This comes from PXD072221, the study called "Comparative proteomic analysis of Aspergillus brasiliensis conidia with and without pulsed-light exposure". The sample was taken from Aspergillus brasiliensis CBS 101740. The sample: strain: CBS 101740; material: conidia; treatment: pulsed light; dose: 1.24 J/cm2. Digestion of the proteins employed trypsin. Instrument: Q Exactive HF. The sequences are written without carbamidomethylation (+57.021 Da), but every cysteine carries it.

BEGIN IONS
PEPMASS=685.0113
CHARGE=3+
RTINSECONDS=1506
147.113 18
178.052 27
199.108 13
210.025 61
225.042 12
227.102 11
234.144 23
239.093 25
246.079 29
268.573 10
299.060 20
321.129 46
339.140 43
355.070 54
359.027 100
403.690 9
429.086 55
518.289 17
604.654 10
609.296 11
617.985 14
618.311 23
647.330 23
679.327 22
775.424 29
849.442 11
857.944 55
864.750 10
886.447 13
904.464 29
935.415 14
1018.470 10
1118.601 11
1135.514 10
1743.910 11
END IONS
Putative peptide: SNHPEIQETIEKEGQVSK - firm
Calculated mass: 2052.0124 Da
Bonds covered: 10 of 17
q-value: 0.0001
Taxon: Aspergillus brasiliensis
Fragment ions:
y15^2+	857.944
b3-H2O	321.129
b3	339.140
y7	775.424
y8	904.464
y2	234.144
y6	647.330
precursor-NH3^3+	679.327
y1	147.113
y5	518.289
y16^3+	617.985
b8	935.415
internal PE-CO	199.108
y8-H2O	886.447
y15-NH3^2+	849.442
y10	1118.601
internal PE	227.102
b9-H2O	1018.470
b7^2+	403.690